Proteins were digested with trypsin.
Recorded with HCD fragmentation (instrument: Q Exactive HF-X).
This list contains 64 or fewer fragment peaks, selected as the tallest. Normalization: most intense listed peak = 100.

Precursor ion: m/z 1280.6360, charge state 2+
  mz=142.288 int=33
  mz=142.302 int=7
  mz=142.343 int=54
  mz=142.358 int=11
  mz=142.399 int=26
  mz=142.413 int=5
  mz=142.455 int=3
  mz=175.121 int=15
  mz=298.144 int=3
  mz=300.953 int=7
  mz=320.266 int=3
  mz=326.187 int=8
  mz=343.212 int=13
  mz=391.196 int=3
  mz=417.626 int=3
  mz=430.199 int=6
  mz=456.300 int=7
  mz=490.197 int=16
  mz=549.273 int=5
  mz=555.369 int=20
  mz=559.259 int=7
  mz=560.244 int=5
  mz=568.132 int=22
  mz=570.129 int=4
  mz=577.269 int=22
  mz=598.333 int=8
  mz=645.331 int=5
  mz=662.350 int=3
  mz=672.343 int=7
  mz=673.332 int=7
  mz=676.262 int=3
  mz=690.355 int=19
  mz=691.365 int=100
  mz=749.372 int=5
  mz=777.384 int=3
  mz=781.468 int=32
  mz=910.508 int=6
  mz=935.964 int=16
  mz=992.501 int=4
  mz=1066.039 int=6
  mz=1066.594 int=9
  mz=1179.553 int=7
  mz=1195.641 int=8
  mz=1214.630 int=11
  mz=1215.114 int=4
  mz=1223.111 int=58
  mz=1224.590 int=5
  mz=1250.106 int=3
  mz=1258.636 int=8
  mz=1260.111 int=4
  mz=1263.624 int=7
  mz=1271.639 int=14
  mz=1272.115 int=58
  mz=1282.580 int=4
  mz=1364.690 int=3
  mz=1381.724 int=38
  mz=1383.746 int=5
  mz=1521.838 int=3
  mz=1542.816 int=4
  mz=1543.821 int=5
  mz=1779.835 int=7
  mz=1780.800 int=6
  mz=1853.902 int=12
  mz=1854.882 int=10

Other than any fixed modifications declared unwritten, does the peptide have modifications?
Modifications to report: none.

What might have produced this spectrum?
DTVNFIPNYDGEEREPEVLPAR
Match confidence: very strong, 99%
Competing matches: nothing close

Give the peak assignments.
175.121 y1, 343.212 y3, 456.300 y4, 555.369 y5, 781.468 y7, 910.508 y8, 1381.724 y12, 691.365 y12²⁺, 935.964 y16²⁺, 992.501 y17²⁺, 1066.039 y18²⁺, 1223.111 y21²⁺, 430.199 b4, 577.269 b5, 690.355 b6, 1179.553 b10, 326.187 y3-NH3, 1364.690 y12-NH3, 1853.902 y16-NH3, 298.144 b3-H2O, 559.259 b5-H2O, 560.244 b5-NH3, 672.343 b6-H2O, 673.332 b6-NH3, 549.273 a5, 1271.639 parent-H2O²⁺, 1272.115 parent-NH3²⁺, 490.197 internal-PNYD, 676.262 internal-PNYDGE

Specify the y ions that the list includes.
y1, y3, y4, y5, y7, y8, y12, y16, y17, y18 and y21.

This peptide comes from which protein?
DNA gyrase subunit A (gyrA, A0AB35FYR5, Leuconostoc gelidum), residues 142 to 163 (not unique: other genes encoding it, 1).